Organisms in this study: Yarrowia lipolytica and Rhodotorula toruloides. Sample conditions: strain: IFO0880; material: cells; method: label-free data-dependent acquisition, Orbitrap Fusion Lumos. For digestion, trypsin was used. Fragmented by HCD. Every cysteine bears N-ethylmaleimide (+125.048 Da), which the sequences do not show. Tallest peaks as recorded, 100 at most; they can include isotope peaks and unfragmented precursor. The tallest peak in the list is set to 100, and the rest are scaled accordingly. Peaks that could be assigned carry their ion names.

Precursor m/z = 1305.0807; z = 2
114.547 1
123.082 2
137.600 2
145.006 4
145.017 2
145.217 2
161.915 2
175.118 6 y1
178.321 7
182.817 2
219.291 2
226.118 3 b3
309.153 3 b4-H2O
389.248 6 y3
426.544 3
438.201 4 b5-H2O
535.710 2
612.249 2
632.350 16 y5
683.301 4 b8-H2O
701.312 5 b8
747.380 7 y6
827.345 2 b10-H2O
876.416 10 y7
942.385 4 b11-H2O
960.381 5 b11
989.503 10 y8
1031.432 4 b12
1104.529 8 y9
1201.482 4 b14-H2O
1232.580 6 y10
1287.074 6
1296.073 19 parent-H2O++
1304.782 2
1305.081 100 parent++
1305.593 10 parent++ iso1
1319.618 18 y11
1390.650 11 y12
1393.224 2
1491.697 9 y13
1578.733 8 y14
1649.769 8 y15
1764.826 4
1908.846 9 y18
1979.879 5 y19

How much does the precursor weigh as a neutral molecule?
Subtract 1.00728 from the m/z and multiply the result by 2: 2608.147 Da.

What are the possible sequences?
GPATESSAGSDASTASQDIEDGWTLR (near certain)

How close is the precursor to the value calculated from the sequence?
The m/z calculates to 1305.0835, so the error is -2.2 ppm.